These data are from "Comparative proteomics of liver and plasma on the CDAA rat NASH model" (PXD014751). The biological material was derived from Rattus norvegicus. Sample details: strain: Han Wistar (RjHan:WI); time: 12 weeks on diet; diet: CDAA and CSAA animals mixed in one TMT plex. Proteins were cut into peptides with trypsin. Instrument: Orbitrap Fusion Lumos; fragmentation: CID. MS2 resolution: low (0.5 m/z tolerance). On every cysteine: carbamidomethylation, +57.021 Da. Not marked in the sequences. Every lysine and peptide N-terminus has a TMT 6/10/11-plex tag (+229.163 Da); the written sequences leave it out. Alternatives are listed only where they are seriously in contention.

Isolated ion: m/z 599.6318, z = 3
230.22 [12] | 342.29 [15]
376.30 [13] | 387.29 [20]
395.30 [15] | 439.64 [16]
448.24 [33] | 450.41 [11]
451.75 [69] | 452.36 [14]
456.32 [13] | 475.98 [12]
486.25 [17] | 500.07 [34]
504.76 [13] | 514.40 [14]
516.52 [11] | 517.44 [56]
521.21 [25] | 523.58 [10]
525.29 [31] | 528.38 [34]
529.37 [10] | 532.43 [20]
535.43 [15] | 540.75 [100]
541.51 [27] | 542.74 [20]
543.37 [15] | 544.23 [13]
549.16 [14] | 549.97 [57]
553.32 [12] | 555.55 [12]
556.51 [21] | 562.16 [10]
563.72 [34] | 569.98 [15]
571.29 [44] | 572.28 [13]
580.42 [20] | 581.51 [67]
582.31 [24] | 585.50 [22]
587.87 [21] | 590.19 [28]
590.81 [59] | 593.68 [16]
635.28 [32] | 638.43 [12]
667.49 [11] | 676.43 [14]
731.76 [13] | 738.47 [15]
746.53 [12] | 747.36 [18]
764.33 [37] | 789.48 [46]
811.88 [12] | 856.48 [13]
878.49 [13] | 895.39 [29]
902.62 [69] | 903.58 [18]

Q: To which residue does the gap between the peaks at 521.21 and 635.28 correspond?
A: The two peaks differ by 114.07; this matches asparagine (N), residue mass 114.04.

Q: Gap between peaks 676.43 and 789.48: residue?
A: The step is 113.05; leucine or isoleucine (L/I) has residue mass 113.08 and matches it.

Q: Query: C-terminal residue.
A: R = arginine.

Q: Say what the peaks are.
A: 521.21: y(4), 635.28: y(5) +N, 764.33: y(6) +E, 895.39: y(7) +M, 504.76: y(8)^2+ +L, 676.43: b(4), 789.48: b(5) +L, 902.62: b(6) +L, 451.75: b(6)^2+, 517.44: b(7)^2+ +M, 667.49: b(10)^2+ +ENG, 811.88: b(12)^2+ +EC, 543.37: b(3)-18, 448.24: y(7)^2+ or b(2), 593.68: precursor-18^3+, 903.58: b(6) M+1

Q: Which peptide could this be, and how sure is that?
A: FALDLLMENGECR
ID confidence: almost certain

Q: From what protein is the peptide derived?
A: Succinate dehydrogenase [ubiquinone] flavoprotein subunit, mitochondrial (Sdha, Q920L2), residues 212 to 224.

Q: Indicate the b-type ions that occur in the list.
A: b4, b5, b6, b7, b10 and b12.

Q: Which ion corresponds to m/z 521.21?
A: Identity of m/z 521.21: y(4) - the last 4 residues (GECR), charge 1+.